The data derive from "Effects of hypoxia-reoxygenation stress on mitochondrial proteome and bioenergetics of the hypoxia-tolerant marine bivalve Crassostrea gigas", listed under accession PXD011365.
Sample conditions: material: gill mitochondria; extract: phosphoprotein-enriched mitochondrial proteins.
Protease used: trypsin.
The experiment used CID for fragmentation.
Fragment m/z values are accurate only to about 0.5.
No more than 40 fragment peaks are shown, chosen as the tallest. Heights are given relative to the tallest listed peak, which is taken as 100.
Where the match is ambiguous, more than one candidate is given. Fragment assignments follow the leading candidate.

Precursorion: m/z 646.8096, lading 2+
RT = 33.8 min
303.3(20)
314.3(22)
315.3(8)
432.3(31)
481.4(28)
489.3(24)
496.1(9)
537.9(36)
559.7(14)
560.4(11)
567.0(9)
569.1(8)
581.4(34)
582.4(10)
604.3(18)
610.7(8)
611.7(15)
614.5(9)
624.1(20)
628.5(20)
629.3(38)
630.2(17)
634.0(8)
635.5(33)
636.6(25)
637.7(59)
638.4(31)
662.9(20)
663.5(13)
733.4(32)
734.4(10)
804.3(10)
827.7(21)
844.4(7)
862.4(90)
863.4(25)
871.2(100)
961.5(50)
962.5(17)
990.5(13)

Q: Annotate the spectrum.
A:
862.4  y7
637.7  precursor-H2O^2
961.5  y8
537.9  y9^2
581.4  y10^2
733.4  y6
432.3  y3
481.4  y8^2
863.4  y7 isotope
489.3  y4
314.3  b3-H2O
303.3  y2
604.3  y5
962.5  y8 isotope
990.5  b9
734.4  y6 isotope
804.3  b7
844.4  y7-H2O

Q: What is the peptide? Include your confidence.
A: {"MSIVEEDGEKR": "high"}

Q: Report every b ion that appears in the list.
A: b7 and b9.

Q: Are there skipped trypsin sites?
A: Missed cleavage count: 1; located after K10.